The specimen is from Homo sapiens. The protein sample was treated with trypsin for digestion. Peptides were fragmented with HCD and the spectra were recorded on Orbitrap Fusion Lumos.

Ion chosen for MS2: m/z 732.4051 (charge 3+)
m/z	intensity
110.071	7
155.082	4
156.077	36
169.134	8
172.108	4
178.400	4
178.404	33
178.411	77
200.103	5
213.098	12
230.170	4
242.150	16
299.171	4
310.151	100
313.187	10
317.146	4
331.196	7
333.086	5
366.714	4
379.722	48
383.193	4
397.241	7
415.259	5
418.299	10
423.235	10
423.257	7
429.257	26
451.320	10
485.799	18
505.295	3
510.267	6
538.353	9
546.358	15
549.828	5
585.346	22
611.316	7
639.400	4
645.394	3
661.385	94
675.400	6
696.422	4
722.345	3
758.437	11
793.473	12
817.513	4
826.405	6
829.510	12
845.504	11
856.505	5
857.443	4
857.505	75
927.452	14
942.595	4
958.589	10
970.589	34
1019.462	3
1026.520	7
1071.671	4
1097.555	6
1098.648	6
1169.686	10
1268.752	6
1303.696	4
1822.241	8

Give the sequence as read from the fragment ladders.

Precursor m/z = 732.4051, charge = 3+, neutral mass = 2194.193 Da.

From the C-terminus, the y series, with water plus one proton (19.018) as its origin:
y1 156.077: +137.059 = H
y2 213.098: +57.021 = G
y3 310.151: +97.053 = P
y4 423.235: +113.084 = L/I
y5 510.267: +87.032 = S
y6 611.316: +101.049 = T
y8 826.405: +215.089 = maybe N + T, or Q + S; order not shown
y9 927.452: +101.047 = T
y10 1026.520: +99.068 = V
y11 1097.555: +71.035 = A
Step from the final y ion to the whole peptide (MH+): 1097.65 = a gap of unknown composition

The b-ion series, read from the N-terminus, with a start of 1.007 (one proton):
b1 418.299: +417.292 = L/I with the terminal +304.21
b2 546.358: +128.059 = Q
b3 661.385: +115.027 = D
b4 758.437: +97.052 = P
b5 857.505: +99.068 = V
b6 970.589: +113.084 = L/I
b7 1098.648: +128.059 = Q
b8 1169.686: +71.038 = A
b9 1268.752: +99.066 = V

That gives [+304.2071]-LQDPVLQAVT[gap 215.089]TSLPGH; these steps do not settle the rest. L is written for L/I.

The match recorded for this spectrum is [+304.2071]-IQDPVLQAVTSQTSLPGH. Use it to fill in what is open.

SQ weighs 215.091, for the gap of 215.089.
The whole peptide comes to 2194.192 Da, against 2194.193 measured.

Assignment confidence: 99%
Interpreted peaks: 110.07: imm H; 155.08: internal PG; 156.08: y1+; 172.11: internal QA-CO; 200.10: internal QA; 213.10: y2+; 242.15: internal LQ; 299.17: internal QAV; 310.15: y3+; 313.19: internal LQA; 317.15: internal TSQ; 418.30: b1+; 423.24: y4+; 510.27: y5+; 546.36: b2+; 611.32: y6+; 661.39: b3+; 722.35: y7-NH3+; 758.44: b4+; 826.41: y8+; 829.51: a5+; 857.51: b5+; 927.45: y9+; 942.60: a6+; 970.59: b6+; 1026.52: y10+; 1097.56: y11+; 1098.65: b7+; 1169.69: b8+; 1268.75: b9+